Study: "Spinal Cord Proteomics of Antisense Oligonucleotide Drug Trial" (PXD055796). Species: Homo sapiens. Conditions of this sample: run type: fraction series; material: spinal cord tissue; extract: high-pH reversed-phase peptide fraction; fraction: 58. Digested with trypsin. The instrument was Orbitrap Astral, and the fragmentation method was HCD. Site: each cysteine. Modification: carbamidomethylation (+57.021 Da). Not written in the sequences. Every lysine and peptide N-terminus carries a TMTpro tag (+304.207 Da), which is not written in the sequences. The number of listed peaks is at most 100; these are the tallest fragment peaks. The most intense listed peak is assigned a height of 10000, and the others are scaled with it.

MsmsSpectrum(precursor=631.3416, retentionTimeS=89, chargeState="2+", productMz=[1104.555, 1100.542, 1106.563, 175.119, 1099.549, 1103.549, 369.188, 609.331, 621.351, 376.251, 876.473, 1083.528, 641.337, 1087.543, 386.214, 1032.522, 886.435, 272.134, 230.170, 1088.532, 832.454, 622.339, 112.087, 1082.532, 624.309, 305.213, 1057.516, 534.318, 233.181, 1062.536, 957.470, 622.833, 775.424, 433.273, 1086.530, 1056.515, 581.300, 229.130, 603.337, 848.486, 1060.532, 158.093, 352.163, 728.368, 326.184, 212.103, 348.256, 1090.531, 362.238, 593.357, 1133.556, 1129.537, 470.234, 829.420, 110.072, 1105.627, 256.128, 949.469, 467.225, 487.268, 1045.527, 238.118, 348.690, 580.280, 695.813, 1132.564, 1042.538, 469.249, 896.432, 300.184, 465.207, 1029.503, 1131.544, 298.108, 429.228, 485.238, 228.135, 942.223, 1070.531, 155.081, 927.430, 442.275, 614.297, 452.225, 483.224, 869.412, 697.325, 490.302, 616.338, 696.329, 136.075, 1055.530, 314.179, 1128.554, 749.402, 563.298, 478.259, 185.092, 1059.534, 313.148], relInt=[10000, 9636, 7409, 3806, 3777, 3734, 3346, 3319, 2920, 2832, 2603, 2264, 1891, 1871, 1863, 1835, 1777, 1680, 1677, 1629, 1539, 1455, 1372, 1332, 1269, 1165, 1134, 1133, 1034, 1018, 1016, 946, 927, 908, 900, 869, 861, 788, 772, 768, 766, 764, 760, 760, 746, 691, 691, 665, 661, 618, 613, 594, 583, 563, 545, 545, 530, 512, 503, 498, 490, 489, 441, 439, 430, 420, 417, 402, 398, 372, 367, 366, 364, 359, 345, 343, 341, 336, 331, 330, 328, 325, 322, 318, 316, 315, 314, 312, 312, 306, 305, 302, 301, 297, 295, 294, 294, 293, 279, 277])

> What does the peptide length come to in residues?
It contains 10 residues.

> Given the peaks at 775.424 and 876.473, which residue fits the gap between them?
Delta = 101.049; match: threonine (T) (residue mass 101.048).

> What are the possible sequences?
1) AGTSPGTPNR | 99%

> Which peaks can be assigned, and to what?
112.087 = imm. R-NH3, 158.093 = y1-NH3, 175.119 = y1, 238.118 = internal-PGT-H2O, 256.128 = internal-PGT, 272.134 = y2-NH3, 305.213 = intact tag, 313.148 = internal-TPN, 348.256 = a1, 369.188 = y3-NH3, 376.251 = b1, 386.214 = y3, 433.273 = b2, 467.225 = internal-PGTPN, 469.249 = y4-H2O, 470.234 = y4-NH3, 534.318 = b3, 593.357 = a4, 603.337 = b4-H2O, 621.351 = b4, 622.339 = parent-H2O^2+, 622.833 = parent-NH3^2+, 624.309 = y6-NH3, 641.337 = y6, 728.368 = y7, 775.424 = b6, 829.420 = y8, 869.412 = y9-NH3, 876.473 = b7, 886.435 = y9

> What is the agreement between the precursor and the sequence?
Against the calculated m/z of 631.3446, the error is -4.8 ppm.

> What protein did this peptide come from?
Prolow-density lipoprotein receptor-related protein 1 (LRP1, Q07954), residues 2245 to 2254.

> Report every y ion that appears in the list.
y1, y3, y6, y7, y8 and y9.

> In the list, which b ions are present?
b1, b2, b3, b4, b6 and b7.